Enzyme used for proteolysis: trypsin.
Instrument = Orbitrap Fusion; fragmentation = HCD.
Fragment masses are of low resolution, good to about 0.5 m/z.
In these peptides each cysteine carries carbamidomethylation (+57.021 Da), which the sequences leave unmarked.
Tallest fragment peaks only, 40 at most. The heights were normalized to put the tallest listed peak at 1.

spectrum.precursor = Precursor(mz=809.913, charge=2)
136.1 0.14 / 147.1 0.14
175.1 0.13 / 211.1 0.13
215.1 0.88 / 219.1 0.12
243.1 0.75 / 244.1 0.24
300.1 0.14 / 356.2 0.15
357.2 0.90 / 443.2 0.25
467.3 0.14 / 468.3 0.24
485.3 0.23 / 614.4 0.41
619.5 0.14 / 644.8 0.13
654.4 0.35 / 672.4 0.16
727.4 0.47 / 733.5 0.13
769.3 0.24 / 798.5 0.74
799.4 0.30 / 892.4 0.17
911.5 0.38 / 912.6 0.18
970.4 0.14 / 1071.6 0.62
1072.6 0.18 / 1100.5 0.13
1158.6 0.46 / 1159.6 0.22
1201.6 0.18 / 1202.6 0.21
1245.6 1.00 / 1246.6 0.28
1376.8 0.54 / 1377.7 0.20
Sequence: EIMSSCLALEQPLK [99%]
Mods: only the fixed ones
Calculated monoisotopic mass: 1617.8106 Da
Explained intensity: 79%
Bond coverage: 11 of 13
Neutral mass: 1617.811 Da
Residues whose order the peaks leave open: E1-I2, P12-L13
Annotation: y1 at 147.1, y3 at 357.2, y4 at 485.3, y5 at 614.4, y6 at 727.4, y7 at 798.5, y8 at 911.5, y9 at 1071.6, y10 at 1158.6, y11 at 1245.6, y12 at 1376.8, b2 at 243.1, b8 at 892.4, y4-H2O at 467.3, y4-NH3 at 468.3, b3-H2O at 356.2, b4-H2O at 443.2, a2 at 215.1, y7 13C at 799.4, y8 13C at 912.6, y9 13C at 1072.6, y10 13C at 1159.6, y11 13C at 1246.6, y12 13C at 1377.7